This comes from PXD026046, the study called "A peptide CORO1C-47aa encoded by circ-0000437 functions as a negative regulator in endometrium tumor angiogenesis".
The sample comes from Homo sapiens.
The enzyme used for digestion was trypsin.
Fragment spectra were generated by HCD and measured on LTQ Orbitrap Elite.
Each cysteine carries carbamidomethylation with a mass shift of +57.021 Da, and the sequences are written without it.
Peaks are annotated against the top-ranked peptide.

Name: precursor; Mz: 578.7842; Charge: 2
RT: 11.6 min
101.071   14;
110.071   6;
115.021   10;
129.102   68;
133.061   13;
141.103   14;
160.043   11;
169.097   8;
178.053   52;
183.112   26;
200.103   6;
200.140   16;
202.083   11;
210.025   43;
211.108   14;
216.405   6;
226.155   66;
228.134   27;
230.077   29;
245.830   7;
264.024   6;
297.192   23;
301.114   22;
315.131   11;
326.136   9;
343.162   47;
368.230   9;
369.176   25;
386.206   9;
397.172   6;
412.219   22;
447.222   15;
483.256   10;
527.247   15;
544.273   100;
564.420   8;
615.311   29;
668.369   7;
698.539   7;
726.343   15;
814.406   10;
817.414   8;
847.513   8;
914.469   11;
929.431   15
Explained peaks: 133.06 y1, 447.22 y4, 544.27 y5, 615.31 y6, 814.41 y8, 929.43 y9, 228.13 b2, 343.16 b3, 230.08 y2-H2O, 301.11 y3-H2O, 527.25 y5-NH3, 726.34 y7-NH3, 211.11 b2-NH3, 326.14 b3-NH3, 397.17 b4-NH3, 200.14 a2, 141.10 AP-CO internal, 169.10 AP internal, 200.10 AQ internal, 226.16 PK internal, 297.19 APK internal, 315.13 DAQ internal, 368.23 APKA internal, 412.22 PKAD internal, 101.07 Imm-Q
Potential peptides: {"LNDAQAPKADN": "near certain, 99%"}
PTMs: none; Chemical formula: C47H77N15O19; Mass error: +1.6 ppm; Share of listed intensity explained: 62%; Bonds covered: 6 of 10; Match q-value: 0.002; Source protein: Immunoglobulin G-binding protein A (spa, P38507); Protein positions: 262-272; Neutral mass: 1155.554 Da; Cleavage: one end was not made by the enzyme; Order not fixed by the main ion series: L1-N2, A4-Q5, K8-D10